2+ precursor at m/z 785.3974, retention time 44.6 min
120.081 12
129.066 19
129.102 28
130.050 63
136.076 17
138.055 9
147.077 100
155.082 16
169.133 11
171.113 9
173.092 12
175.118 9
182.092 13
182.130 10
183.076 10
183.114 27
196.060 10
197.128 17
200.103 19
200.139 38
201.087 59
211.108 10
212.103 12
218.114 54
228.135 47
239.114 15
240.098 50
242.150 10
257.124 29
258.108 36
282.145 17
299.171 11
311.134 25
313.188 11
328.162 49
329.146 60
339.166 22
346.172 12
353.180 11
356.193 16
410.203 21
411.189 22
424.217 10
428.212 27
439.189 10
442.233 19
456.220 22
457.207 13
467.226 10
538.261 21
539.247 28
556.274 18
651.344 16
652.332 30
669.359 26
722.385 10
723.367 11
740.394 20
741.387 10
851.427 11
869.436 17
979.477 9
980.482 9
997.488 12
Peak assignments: 129.066: y(1)-H2O, 130.050: y(1)-NH3, 147.077: y(1), 171.113: int(VA), 200.103: y(2)-H2O, 200.139: a(2), 201.087: y(2)-NH3, 211.108: b(2)-NH3, 218.114: y(2), 228.135: b(2), 240.098: int(EQ-H2O), 242.150: int(QL), 257.124: int(QQ), 258.108: int(EQ), 282.145: b(3)-NH3, 299.171: b(3), 313.188: int(QLA), 328.162: y(3)-H2O, 329.146: y(3)-NH3, 346.172: y(3), 356.193: int(QVQ), 410.203: b(4)-H2O, 411.189: b(4)-NH3, 428.212: b(4), 442.233: int(AEQL), 456.220: y(4)-H2O, 457.207: y(4)-NH3, 538.261: b(5)-H2O, 539.247: b(5)-NH3, 556.274: b(5), 651.344: b(6)-H2O, 652.332: b(6)-NH3, 669.359: b(6), 722.385: b(7)-H2O, 723.367: b(7)-NH3, 740.394: b(7), 851.427: b(8)-H2O, 869.436: b(8), 979.477: b(9)-H2O, 980.482: b(9)-H2O isotope, 997.488: b(9)
Candidate: QVAEQLAEQVQQAQ, probability 99%
Calculated monoisotopic mass: 1568.7794 Da
Precursor error: +0.5 ppm
Share of listed intensity explained: 77%
Bonds covered: 11 of 13
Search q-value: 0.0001
Neutral mass: 1568.780 Da
Cleavage: one end was not made by the enzyme

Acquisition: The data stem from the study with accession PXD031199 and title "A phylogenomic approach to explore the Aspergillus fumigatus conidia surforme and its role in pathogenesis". The sample was digested using trypsin. Tandem mass spectra were obtained on Q Exactive HF.